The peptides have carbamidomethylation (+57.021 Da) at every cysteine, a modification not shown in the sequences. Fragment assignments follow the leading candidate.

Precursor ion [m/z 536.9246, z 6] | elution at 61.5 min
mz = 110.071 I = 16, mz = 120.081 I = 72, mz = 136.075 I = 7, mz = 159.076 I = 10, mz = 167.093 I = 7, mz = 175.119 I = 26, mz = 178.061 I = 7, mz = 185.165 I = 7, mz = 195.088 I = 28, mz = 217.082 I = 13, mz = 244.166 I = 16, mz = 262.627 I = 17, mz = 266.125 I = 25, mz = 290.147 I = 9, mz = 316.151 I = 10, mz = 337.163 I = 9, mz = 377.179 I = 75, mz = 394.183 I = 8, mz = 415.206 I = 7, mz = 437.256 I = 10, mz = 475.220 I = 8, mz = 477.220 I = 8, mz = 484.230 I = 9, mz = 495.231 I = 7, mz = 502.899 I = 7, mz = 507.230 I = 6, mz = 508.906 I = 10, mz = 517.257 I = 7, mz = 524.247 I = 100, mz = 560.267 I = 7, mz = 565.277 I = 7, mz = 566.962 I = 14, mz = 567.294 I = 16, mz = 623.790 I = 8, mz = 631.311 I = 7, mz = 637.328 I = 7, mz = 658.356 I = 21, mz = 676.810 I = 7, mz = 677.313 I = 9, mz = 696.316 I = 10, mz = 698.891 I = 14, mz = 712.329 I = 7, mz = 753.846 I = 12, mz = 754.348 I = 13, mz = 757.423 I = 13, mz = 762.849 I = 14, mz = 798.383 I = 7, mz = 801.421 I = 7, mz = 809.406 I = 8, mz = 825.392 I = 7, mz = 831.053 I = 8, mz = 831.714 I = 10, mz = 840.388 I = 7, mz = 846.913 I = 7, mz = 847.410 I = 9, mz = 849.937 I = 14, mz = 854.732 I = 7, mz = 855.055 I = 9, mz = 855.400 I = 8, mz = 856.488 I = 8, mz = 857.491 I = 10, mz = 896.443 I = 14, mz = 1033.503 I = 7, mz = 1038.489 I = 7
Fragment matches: 175.119 = y1, 290.147 = y2, 377.179 = y3, 524.247 = y4, 262.627 = y4^2+, 637.328 = y5, 809.406 = y7, 896.443 = y8, 1033.503 = y9, 517.257 = y9^2+, 798.383 = y14^2+, 846.913 = y15^2+, 195.088 = b2, 266.125 = b3, 337.163 = b4, 394.183 = b5, 495.231 = b6, 696.316 = b9, 676.810 = b15^2+, 712.329 = b16^2+, 475.220 = b16^3+, 762.849 = b17^2+, 508.906 = b17^3+, 560.267 = b19^3+, 477.220 = b6-H2O, 753.846 = b17-H2O^2+, 167.093 = a2, 159.076 = int(GT), 110.071 = imm. H, 120.081 = imm. F, 677.313 = b15^2+ isotope, 754.348 = b17-H2O^2+ isotope, 847.410 = y15^2+ isotope
Best candidate: GHAAGTSGGPGDHLHATPGMFVQHSTAIFSDR (prob. 99%)
PTMs: none
Formula: C138H206N44O44S
Calculated monoisotopic mass: 3215.4955 Da
Error: +2.6 ppm
Share of listed intensity explained: 66%
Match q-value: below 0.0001
From protein: non-specific serine/threonine protein kinase (CDPK1, A0A125YH30)
Protein positions: 19-50
Order not shown by the fragments: G1-H2, S7-G9, P10-H15, M20-Q23, T26-A27

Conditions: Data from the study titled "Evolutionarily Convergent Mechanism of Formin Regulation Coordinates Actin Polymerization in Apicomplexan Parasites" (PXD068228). Taxon: Toxoplasma gondii ME49. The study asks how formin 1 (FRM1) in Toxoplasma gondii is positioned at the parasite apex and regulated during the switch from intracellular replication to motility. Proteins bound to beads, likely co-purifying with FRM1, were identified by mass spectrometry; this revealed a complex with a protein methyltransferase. Proteins were cut into peptides with trypsin. Instrument: Orbitrap Eclipse.